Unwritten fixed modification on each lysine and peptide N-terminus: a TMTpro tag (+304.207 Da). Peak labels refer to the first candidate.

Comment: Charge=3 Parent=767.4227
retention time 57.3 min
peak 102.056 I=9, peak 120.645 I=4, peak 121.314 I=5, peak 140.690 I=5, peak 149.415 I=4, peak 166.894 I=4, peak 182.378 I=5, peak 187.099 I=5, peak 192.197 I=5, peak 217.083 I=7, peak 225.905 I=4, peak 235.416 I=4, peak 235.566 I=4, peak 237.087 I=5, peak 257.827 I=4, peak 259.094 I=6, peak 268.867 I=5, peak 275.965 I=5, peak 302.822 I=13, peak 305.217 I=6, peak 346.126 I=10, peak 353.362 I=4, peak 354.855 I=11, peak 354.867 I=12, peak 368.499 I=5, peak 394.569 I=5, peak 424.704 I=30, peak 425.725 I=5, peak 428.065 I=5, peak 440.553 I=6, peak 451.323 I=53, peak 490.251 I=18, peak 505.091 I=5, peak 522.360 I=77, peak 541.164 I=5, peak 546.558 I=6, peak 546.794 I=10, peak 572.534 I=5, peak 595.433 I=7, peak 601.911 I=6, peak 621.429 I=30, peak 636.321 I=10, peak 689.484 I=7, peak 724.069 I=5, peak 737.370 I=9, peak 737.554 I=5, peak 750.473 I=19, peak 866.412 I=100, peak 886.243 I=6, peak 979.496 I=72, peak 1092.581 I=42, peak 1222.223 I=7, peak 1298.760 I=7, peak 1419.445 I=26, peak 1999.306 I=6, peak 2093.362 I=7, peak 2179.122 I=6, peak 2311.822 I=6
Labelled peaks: y1+ +K 451.323, y2+ +A 522.360, y3+ +V 621.429, y4+ +E 750.473, b3+ +DSE 636.321, b4+ +T 737.370, b5+ +E 866.412, b6+ +L 979.496, b7+ +L 1092.581, int. SE 217.083, int. EE 259.094, int. SEE 346.126, immonium E 102.056, intact tag 305.217
Proposed sequence: DSETELLLSEEEVAK, probability 99%
Monoisotopic mass: 2299.2292 Da | Mass error: +7.4 ppm | Matched intensity: 59% | Bonds covered: 9 of 14 | Protein match: Phosphopantothenate--cysteine ligase (Ppcs, Q8VDG5) | Residues: 273-287 | Taxon: Mus musculus

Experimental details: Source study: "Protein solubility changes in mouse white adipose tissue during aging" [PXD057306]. The sample was taken from Mus musculus. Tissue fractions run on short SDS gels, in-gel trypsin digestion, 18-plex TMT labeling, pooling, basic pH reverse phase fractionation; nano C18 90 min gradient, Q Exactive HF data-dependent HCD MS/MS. Sample conditions: run type: fraction series; material: white adipose tissue; fraction: basic pH reverse phase fraction 12. The protease used was trypsin. Mass spectrometer Q Exactive HF, fragmentation HCD.